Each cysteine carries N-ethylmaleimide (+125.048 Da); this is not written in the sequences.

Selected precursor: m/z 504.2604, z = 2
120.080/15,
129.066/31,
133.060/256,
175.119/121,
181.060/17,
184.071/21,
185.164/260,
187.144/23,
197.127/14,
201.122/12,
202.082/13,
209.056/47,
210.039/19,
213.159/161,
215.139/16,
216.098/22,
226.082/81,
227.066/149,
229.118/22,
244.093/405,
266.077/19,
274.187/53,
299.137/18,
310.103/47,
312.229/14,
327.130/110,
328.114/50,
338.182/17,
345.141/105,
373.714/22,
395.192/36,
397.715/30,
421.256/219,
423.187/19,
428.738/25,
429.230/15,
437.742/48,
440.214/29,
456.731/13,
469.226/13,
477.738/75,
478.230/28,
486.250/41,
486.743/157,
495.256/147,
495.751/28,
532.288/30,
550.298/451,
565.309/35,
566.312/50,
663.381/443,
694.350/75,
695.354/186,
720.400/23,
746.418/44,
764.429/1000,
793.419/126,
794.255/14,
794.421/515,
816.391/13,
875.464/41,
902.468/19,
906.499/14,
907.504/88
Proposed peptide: DQTLEFVR
Match confidence: 0.99
Elemental formula: C44H70N12O15
Theoretical neutral mass: 1006.5084 Da
Precursor mass error: -2.1 ppm
Fragment matches: {"immonium F": 120.080, "y1": 175.119, "int(TL-CO)": 187.144, "int(TL-H2O)": 197.127, "int(TL)": 215.139, "a2": 216.098, "b2-H2O": 226.082, "b2-NH3": 227.066, "b2": 244.093, "y2": 274.187, "b3-H2O": 327.130, "b3-NH3": 328.114, "b3": 345.141, "y6-H2O^2": 373.714, "y3": 421.256, "y7-H2O^2": 437.742, "b4-H2O": 440.214, "p-H2O^2": 495.256, "p-NH3^2": 495.751, "y4-H2O": 532.288, "y4": 550.298, "y5": 663.381, "y6-H2O": 746.418, "y6": 764.429, "y7-NH3": 875.464}
Likely also present: VLVENLYR/2 at m/z 503.29, with b2 213.159, b3 312.229, y2 338.182, y4 565.309, y5 694.350, y6 793.419, y7 906.499

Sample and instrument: Species in the dataset: Yarrowia lipolytica and Rhodotorula toruloides. The sample: strain: IFO0880; material: cells; method: label-free data-dependent acquisition, Orbitrap Fusion Lumos. The peptides result from digestion with trypsin. Acquired with HCD fragmentation.